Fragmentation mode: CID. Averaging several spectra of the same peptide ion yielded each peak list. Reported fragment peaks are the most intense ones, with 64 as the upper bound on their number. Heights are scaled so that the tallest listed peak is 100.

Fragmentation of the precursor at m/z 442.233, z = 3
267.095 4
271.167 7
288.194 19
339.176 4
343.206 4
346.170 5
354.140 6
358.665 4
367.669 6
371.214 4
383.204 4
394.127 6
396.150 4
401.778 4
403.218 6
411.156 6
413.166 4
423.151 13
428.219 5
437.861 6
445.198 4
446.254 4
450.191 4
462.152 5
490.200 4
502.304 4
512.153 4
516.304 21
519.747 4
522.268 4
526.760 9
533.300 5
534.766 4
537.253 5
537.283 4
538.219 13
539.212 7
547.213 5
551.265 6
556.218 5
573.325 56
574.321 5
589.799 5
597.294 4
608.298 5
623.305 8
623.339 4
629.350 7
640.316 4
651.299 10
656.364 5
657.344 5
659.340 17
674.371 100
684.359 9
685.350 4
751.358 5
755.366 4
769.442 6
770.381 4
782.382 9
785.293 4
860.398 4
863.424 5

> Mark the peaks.
288.194 (y2+) | 403.218 (y3+) | 516.304 (y4+) | 573.325 (y5+) | 674.371 (y6+) | 354.140 (b3+) | 538.219 (b5+) | 651.299 (b6+) | 271.167 (y2-NH3+) | 656.364 (y6-H2O+) | 657.344 (y6-NH3+) | 769.442 (y7-H2O+) | 423.151 (b4-H2O+) | 367.669 (b7-H2O++) | 623.305 (a6+) | 574.321 (y5+ 13C)

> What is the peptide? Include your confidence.
HSESPITGLDIR
Posterior probability: 99%

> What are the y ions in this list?
y2, y3, y4, y5 and y6.

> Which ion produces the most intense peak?
Ion: y6+. m/z: 674.371. Corresponds to the last 6 residues (TGLDIR), charge 1+.

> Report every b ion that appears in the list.
b3, b5 and b6.